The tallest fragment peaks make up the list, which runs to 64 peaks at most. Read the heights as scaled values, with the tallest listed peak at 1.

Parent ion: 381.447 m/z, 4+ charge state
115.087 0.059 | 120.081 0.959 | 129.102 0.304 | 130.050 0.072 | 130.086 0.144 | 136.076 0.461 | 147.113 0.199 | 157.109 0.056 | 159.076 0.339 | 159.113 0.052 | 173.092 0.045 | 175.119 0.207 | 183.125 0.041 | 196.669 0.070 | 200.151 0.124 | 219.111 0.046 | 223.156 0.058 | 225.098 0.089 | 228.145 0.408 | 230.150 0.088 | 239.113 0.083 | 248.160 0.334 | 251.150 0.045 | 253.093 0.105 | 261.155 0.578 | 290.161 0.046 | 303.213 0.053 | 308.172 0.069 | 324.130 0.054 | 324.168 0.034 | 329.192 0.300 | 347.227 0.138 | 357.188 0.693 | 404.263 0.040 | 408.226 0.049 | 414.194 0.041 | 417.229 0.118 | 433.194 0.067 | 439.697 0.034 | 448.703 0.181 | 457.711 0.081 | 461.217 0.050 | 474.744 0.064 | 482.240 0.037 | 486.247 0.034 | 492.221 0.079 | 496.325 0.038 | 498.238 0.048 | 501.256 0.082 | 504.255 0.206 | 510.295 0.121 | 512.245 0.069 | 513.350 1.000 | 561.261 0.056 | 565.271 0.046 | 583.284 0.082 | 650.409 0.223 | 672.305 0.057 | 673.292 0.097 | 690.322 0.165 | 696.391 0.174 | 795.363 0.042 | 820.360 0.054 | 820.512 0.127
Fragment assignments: imm F 120.081, y1-18 129.102, y1-17 130.086, imm Y 136.076, y1 147.113, a2 200.151, int. FA 219.111, int. HS 225.098, b2 228.145, y2-18 230.150, y2 248.160, int. DH 253.093, int. ADH 324.130, int. HSV 324.168, a3 329.192, y3 347.227, b3 357.188, y7-18^2 408.226, b7^2 414.194, y7^2 417.229, b8-18^2 448.703, b8^2 457.711, y8^2 474.744, b4-18 486.247, b9-18^2 498.238, y9-18^2 501.256, b4 504.255, y4 510.295, b6-18 672.305, b6-17 673.292, b6 690.322, y6 696.391
Sequence: RAEFADHSVYVTK
Confidence: 99%
Could also be: -
Mods: none
Elemental formula: C68H103N19O21
Calculated mass: 1521.7576 Da
Backbone bonds with an ion: 11 of 12
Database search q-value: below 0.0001
Protein's organism: Sordaria macrospora
Order taken from the database: R1-A2

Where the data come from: The sample originates from Sordaria macrospora. The sample: strain: R19027 (wild type); genotype: wild type; genome: PRJNA391581; material: mycelium; time: 7 days; medium: BMM liquid medium; method: trypsin digestion, pH 8. Proteolysis: trypsin.